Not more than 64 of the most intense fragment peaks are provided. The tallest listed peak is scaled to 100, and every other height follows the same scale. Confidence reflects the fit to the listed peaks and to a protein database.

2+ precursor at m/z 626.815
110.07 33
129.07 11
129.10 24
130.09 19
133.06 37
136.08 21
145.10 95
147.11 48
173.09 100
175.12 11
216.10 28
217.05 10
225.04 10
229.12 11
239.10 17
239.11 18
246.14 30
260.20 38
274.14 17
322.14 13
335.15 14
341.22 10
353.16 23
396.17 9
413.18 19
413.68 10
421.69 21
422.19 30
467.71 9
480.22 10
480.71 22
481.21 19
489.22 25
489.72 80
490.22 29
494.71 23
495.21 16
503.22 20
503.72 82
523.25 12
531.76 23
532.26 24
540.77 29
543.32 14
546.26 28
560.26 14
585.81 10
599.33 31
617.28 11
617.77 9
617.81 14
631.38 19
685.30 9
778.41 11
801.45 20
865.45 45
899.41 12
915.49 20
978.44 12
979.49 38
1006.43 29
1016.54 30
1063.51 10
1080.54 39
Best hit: TATNSM[+15.9949]K[+114.0429]ELK (near certain)
PTMs: oxidation on M6 and a diglycine remnant of ubiquitin on K7
Calculated mass: 1251.6129 Da
Bonds covered: 7 of 9
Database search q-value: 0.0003
Observed mass: 1251.615 Da
Stretches of unproven order: T1-A2, K7-E8
Ion assignments:
110.07 33 ?
129.07 11 ?
129.10 24 y1-H2O
130.09 19 y1-NH3
133.06 37 ?
136.08 21 ?
145.10 95 a2
147.11 48 y1
173.09 100 b2
175.12 11 ?
216.10 28 ?
217.05 10 ?
225.04 10 ?
229.12 11 ?
239.10 17 ?
239.11 18 ?
246.14 30 a3
260.20 38 y2
274.14 17 b3
322.14 13 ?
335.15 14 ?
341.22 10 ?
353.16 23 ?
396.17 9 ?
413.18 19 ?
413.68 10 ?
421.69 21 ?
422.19 30 ?
467.71 9 ?
480.22 10 ?
480.71 22 ?
481.21 19 ?
489.22 25 ?
489.72 80 ?
490.22 29 ?
494.71 23 ?
495.21 16 ?
503.22 20 ?
503.72 82 ?
523.25 12 ?
531.76 23 y8-H2O 2+
532.26 24 y8-NH3 2+
540.77 29 y8 2+
543.32 14 ?
546.26 28 ?
560.26 14 ?
585.81 10 ?
599.33 31 ?
617.28 11 ?
617.77 9 ?
617.81 14 prec-H2O 2+
631.38 19 y4
685.30 9 ?
778.41 11 y5
801.45 20 y6-CH4SO
865.45 45 y6
899.41 12 ?
915.49 20 y7-CH4SO
978.44 12 ?
979.49 38 y7
1006.43 29 ?
1016.54 30 y8-CH4SO
1063.51 10 y8-NH3
1080.54 39 y8

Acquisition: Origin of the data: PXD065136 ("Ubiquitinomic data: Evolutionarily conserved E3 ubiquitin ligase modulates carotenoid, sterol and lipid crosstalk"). This one is from Phaffia rhodozyma. Sample details: strain: CBS 6938; genotype: wild type; material: cells; time: 12 h culture; extract: K-ε-GG ubiquitin remnant peptide enrichment. The proteins had been digested by trypsin. Spectra from Q Exactive HF-X, fragmentation method HCD.